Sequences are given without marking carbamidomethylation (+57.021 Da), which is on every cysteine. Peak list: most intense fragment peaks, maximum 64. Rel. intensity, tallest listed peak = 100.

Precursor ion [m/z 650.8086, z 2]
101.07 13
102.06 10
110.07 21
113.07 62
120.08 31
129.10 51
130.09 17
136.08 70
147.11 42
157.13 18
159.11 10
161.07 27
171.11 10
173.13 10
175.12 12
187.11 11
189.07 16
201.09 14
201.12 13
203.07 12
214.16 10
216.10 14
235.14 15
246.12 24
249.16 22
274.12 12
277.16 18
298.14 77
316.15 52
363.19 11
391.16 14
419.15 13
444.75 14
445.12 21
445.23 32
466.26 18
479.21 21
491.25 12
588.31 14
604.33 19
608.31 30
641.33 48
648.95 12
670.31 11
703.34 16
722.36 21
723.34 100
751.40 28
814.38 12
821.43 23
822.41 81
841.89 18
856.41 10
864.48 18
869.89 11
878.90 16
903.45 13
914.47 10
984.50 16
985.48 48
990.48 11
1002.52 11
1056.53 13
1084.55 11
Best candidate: DSLYVN(deam)GFTQR [98%]
Modified residues: deamidation on N6 | Precursor error: -5.3 ppm | Cleavages seen: 6 of 10 | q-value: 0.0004 | From protein: Mucin-16 (MUC16, Q8WXI7) | Protein's organism: Homo sapiens | Neutral mass: 1299.603 Da
What each peak is:
101.07 13 imm Q
102.06 10 n/a
110.07 21 n/a
113.07 62 n/a
120.08 31 imm F
129.10 51 n/a
130.09 17 n/a
136.08 70 imm Y
147.11 42 n/a
157.13 18 n/a
159.11 10 n/a
161.07 27 n/a
171.11 10 n/a
173.13 10 n/a
175.12 12 y1
187.11 11 n/a
189.07 16 n/a
201.09 14 n/a
201.12 13 n/a
203.07 12 b2
214.16 10 n/a
216.10 14 n/a
235.14 15 n/a
246.12 24 n/a
249.16 22 n/a
274.12 12 n/a
277.16 18 n/a
298.14 77 b3-H2O
316.15 52 b3
363.19 11 n/a
391.16 14 n/a
419.15 13 n/a
444.75 14 n/a
445.12 21 n/a
445.23 32 n/a
466.26 18 n/a
479.21 21 b4
491.25 12 internal LYVN(deam)
588.31 14 n/a
604.33 19 n/a
608.31 30 y5
641.33 48 n/a
648.95 12 n/a
670.31 11 n/a
703.34 16 n/a
722.36 21 n/a
723.34 100 y6
751.40 28 n/a
814.38 12 n/a
821.43 23 n/a
822.41 81 y7
841.89 18 n/a
856.41 10 n/a
864.48 18 n/a
869.89 11 n/a
878.90 16 n/a
903.45 13 n/a
914.47 10 n/a
984.50 16 n/a
985.48 48 y8
990.48 11 n/a
1002.52 11 n/a
1056.53 13 n/a
1084.55 11 n/a

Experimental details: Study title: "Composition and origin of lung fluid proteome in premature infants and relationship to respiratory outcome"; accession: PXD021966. Sample source (organism): Homo sapiens. Global proteomics of tracheal aspirate and plasma from intubated extremely premature infants with lung injury, to find the composition and origin of lung fluid proteins and candidate biomarkers of later respiratory outcome. This deposit contains tracheal aspirate and plasma runs from different infants. Sample conditions: material: tracheal aspirate; clinical group: intubated premature infant with lung injury. Digestion of the proteins employed trypsin. Spectra were acquired by HCD fragmentation; the instrument was Q Exactive.